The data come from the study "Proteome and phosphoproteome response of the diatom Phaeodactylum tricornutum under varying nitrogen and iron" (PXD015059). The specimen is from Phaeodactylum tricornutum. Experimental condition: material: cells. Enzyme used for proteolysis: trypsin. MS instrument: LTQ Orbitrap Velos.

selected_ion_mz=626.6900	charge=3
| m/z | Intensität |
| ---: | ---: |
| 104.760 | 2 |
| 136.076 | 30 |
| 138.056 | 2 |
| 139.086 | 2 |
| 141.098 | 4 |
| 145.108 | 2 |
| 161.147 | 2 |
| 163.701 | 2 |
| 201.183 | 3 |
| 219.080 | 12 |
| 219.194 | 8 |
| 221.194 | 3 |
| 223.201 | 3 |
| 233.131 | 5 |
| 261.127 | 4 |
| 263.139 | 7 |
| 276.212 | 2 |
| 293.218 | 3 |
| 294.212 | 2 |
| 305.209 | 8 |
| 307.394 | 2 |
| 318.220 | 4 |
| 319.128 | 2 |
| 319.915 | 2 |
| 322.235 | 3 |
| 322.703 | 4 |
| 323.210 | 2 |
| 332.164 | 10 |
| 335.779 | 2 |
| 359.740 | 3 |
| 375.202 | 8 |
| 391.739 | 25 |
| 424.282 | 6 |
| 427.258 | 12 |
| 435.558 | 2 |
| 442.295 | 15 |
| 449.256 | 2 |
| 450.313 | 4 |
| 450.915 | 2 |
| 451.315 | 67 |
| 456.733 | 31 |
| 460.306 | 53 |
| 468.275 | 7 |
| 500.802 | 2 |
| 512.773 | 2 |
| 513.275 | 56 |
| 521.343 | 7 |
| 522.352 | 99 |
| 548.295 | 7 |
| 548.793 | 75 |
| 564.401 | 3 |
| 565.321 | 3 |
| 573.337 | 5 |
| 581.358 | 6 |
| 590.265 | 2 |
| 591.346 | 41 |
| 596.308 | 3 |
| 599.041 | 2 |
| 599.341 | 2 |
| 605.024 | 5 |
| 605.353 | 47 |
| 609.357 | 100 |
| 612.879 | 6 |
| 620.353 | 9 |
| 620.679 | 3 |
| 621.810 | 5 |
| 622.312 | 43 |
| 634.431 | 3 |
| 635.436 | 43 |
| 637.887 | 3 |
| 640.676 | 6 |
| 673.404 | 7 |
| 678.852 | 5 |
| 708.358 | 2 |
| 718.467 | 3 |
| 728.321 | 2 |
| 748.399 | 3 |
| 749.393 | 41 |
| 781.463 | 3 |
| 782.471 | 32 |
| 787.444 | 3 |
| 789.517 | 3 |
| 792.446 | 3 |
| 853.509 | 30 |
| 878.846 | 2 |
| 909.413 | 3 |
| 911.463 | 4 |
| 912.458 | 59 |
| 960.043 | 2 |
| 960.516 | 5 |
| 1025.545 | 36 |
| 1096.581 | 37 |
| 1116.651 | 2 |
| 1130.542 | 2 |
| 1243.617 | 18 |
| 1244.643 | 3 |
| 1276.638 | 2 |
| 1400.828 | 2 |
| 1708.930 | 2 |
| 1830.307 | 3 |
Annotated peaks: 451.315 y1 +K[iTRAQ8plex]; 522.352 y2 +A; 635.436 y3 +L; 318.220 y3 2+; 782.471 y4 +M[Oxidation]; 391.739 y4 2+; 853.509 y5 +A; 427.258 y5 2+; 620.353 b3 +[iTRAQ8plex]-SEV; 749.393 b4 +E; 912.458 b5 +Y; 1025.545 b6 +L; 1096.581 b7 +A; 1243.617 b8 +M[Oxidation]; 359.740 y4-CH4SO 2+; 605.353 precursor-CH4SO 3+; 620.679 precursor-H2O 3+; 219.080 internal-AM[Oxidation]; 233.131 internal-M[Oxidation]L-CO; 261.127 internal-M[Oxidation]L; 332.164 internal-LAM[Oxidation]; 136.076 Y immonium; 305.209 tag ion
Sequence: [iTRAQ8plex]-SEVEYLAM[Oxidation]LAK[iTRAQ8plex]
Probability correct: 99%
Mods: an iTRAQ 8-plex tag on the N-terminus, oxidation on M8 and an iTRAQ 8-plex tag on K11
Elemental formula: C70[13C]14H140N18[15N]2O25S
Error: +2.8 ppm
Intensity explained: 50%
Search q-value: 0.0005
Precursor neutral mass: 1877.048 Da
Residues the ladder does not order: S1-V3